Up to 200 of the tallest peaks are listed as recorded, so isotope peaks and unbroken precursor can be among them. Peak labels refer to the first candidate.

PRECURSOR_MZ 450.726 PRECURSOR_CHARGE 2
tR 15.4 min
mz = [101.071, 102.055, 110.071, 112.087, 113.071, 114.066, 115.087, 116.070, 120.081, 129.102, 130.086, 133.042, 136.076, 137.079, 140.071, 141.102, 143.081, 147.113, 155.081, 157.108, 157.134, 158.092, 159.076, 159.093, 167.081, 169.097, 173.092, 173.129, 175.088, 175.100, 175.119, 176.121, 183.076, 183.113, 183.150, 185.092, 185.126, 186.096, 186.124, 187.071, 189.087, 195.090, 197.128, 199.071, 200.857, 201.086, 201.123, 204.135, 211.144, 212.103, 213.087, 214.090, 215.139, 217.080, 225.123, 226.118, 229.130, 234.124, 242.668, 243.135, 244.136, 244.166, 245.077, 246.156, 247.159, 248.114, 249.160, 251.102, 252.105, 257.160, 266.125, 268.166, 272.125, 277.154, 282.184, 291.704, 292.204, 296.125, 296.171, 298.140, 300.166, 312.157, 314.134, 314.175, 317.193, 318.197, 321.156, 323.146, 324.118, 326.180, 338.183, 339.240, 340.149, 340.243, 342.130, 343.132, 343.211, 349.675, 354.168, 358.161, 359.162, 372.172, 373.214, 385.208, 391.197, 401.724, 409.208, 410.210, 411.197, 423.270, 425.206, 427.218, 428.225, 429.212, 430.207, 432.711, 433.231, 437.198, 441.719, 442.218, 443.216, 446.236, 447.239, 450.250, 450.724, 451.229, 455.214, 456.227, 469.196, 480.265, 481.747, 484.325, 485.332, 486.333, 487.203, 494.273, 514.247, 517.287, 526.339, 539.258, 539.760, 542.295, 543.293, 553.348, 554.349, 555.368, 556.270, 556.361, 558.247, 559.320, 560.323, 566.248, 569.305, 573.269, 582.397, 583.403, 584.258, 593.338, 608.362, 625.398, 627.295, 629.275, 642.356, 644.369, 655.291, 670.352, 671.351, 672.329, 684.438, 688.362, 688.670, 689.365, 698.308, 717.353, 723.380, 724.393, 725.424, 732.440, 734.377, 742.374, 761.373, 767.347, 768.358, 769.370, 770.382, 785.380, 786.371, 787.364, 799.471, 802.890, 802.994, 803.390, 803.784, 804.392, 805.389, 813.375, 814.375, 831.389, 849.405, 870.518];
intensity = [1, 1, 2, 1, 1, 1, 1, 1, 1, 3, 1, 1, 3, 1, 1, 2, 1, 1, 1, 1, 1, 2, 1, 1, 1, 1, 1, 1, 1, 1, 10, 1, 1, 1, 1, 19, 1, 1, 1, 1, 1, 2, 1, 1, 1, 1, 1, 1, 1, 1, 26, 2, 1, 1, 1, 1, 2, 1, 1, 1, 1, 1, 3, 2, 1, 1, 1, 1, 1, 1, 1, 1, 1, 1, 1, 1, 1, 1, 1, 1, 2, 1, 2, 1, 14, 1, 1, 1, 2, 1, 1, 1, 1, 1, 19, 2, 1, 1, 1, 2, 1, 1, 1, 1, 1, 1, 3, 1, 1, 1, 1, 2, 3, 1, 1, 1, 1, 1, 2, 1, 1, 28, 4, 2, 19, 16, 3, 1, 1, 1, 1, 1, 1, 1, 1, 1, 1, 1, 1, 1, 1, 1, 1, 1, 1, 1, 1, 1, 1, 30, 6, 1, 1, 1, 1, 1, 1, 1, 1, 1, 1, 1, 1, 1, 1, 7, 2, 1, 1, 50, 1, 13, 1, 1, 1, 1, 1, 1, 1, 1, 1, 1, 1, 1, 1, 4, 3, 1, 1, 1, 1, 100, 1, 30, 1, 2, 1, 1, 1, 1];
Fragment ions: y1 = 175.119, y2 = 246.156, y3 = 317.193, y4 = 446.236, y5 = 559.320, y6 = 688.362, y7 = 803.390, b2 = 213.087, b3 = 342.130, b4 = 455.214, b5 = 584.258, b6 = 655.291, y1-H2O = 157.108, y1-NH3 = 158.092, y2-NH3 = 229.130, y3-NH3 = 300.166, y4-H2O = 428.225, y4-NH3 = 429.212, y5-NH3 = 542.295, y6-H2O = 670.352, y7-H2O = 785.380, b3-H2O = 324.118, b4-H2O = 437.198, b5-H2O = 566.248, a2 = 185.092, a3 = 314.134, a4 = 427.218, a6 = 627.295, p-H2O 2+ = 441.719, p 2+ = 450.724, int AA-CO = 115.087, int AA = 143.081, int EA-CO = 173.092, int EA-H2O = 183.076, int EA = 201.086, int EL-CO = 215.139, int DE-CO = 217.080, int EL-H2O = 225.123, int EL = 243.135, int DE = 245.077, int EAA = 272.125, int DEL-H2O = 340.149, int DEL = 358.161, int LEAA = 385.208, int ELEA = 443.216, int DELE = 487.203, imm E = 102.055, imm R-NH3 = 112.087, y1 iso1 = 176.121, a2 iso1 = 186.096, b2 iso1 = 214.090, int EL iso1 = 244.136, y2 iso1 = 247.159, y3 iso1 = 318.197, b3 iso1 = 343.132, int DEL iso1 = 359.162, p-H2O 2+ iso1 = 442.218, y4 iso1 = 447.239, p 2+ iso1 = 451.229, y5-NH3 iso1 = 543.293, y5 iso1 = 560.323, y6-H2O iso1 = 671.351, y6 iso1 = 689.365, y7 iso1 = 804.392, y7 iso2 = 805.389
Sequences that fit:
1. PDELEAAR | 0.99
PTMs: none; Chemical formula: C37H61N11O15; Matched intensity: 85%; Bonds covered: 7 of 7; Observed mass: 899.437 Da; Cleavage: one end was not made by the enzyme; Residues whose order the peaks leave open: none

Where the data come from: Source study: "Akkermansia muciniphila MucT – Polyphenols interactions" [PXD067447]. The sample is from Akkermansia muciniphila ATCC BAA-835. Recorded for this sample: strain: MucT (ATCC BAA-835); material: cells; medium: basal medium; treatment: vehicle control; time: 12 h. Proteolysis: trypsin. Spectra were acquired by HCD fragmentation; the instrument was Orbitrap Exploris 480.